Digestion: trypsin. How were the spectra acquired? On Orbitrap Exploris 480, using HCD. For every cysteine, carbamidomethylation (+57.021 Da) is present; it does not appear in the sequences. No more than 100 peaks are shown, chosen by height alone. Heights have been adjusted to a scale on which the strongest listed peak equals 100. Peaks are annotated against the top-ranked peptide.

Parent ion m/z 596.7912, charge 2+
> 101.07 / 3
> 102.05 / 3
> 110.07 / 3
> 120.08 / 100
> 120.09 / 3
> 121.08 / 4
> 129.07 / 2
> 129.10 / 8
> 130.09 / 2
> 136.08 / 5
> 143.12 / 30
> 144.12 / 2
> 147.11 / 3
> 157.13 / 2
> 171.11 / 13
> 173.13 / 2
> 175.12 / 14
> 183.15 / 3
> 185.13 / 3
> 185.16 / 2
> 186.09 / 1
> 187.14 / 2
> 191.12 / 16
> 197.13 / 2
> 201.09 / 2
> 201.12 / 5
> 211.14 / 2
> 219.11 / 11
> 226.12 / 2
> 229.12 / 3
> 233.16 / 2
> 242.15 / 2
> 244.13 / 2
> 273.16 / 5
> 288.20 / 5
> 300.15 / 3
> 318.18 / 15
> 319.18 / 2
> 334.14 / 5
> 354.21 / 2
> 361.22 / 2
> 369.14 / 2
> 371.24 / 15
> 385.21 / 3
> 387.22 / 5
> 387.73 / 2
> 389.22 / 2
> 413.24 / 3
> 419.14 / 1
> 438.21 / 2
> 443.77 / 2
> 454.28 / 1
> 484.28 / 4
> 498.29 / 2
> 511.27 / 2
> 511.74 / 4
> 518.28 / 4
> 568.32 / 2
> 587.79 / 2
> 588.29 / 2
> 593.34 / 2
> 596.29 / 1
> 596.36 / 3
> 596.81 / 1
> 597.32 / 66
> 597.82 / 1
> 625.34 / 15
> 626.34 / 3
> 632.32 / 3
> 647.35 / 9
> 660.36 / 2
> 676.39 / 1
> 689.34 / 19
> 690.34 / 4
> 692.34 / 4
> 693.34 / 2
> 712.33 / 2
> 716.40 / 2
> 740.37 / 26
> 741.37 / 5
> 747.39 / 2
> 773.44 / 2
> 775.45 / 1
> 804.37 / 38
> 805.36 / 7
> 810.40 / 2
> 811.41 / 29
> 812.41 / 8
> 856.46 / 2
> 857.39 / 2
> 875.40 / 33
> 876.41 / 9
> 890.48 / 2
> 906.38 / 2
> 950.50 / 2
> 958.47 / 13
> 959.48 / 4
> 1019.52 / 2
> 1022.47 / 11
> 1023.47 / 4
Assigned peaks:
| m/z | ion |
|---|---|
| 175.12 | y1 |
| 371.24 | y3 |
| 518.28 | y4 |
| 632.32 | y5 |
| 689.34 | y6 |
| 804.37 | y7 |
| 875.40 | y8 |
| 438.21 | y8^2+ |
| 1022.47 | y9 |
| 511.74 | y9^2+ |
| 171.11 | b2 |
| 318.18 | b3 |
| 389.22 | b4 |
| 354.21 | y3-NH3 |
| 454.28 | y4-CH4SO |
| 568.32 | y5-CH4SO |
| 625.34 | y6-CH4SO |
| 740.37 | y7-CH4SO |
| 811.41 | y8-CH4SO |
| 857.39 | y8-H2O |
| 958.47 | y9-CH4SO |
| 143.12 | a2 |
| 361.22 | a4 |
| 587.79 | precursor-H2O^2+ |
| 191.12 | internal-FA-CO |
| 197.13 | internal-PV |
| 219.11 | internal-FA |
| 334.14 | internal-FAD |
| 120.08 | F immonium |
| 121.08 | F immonium M+1 |
| 144.12 | a2 M+1 |
| 319.18 | b3 M+1 |
| 588.29 | precursor-H2O^2+ M+1 |
| 626.34 | y6-CH4SO M+1 |
| 690.34 | y6 M+1 |
| 741.37 | y7-CH4SO M+1 |
| 805.36 | y7 M+1 |
| 812.41 | y8-CH4SO M+1 |
| 876.41 | y8 M+1 |
| 959.48 | y9-CH4SO M+1 |
| 1023.47 | y9 M+1 |
Candidate: GLFADGNM(ox)PVR 99%
Mass error: -2.3 ppm
Share of listed intensity explained: 69%
Bonds covered: 8 of 10
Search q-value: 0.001
Precursor neutral mass: 1191.568 Da
Termini: one end was not made by the enzyme